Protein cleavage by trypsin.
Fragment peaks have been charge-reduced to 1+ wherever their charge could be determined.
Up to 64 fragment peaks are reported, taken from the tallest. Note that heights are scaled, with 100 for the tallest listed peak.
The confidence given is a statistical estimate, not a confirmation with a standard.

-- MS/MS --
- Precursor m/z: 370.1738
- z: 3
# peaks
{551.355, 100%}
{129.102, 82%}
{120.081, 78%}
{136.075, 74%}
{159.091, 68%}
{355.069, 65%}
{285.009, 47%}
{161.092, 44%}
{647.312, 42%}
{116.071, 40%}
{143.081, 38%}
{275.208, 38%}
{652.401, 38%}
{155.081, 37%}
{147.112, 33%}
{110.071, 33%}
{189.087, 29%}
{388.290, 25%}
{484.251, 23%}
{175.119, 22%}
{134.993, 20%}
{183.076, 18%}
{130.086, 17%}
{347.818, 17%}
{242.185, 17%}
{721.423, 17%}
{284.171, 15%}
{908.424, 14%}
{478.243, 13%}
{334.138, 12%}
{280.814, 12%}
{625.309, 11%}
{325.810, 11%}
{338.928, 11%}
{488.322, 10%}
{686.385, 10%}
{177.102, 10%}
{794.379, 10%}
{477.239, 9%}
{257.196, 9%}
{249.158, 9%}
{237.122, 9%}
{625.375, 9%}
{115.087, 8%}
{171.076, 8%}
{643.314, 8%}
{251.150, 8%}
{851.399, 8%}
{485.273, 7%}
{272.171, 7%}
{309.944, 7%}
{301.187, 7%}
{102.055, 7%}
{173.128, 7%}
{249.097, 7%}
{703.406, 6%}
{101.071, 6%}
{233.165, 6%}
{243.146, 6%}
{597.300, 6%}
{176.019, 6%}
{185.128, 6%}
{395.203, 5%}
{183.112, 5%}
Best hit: EAGGFYAEHK
Confidence: confident
Precursor mass error: +0.9 ppm | Cleavages seen: 7 of 9 | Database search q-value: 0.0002 | Measured neutral mass: 1107.500 Da
Peak labels:
ion	m/z
y1-H2O	129.102
immonium F	120.081
immonium Y	136.075
y5	647.312
y1	147.112
immonium H	110.071
y4	484.251
b2-H2O	183.076
y1-NH3	130.086
y2	284.171
y8	908.424
y6	794.379
y7	851.399
a1	102.055
y3-H2O	395.203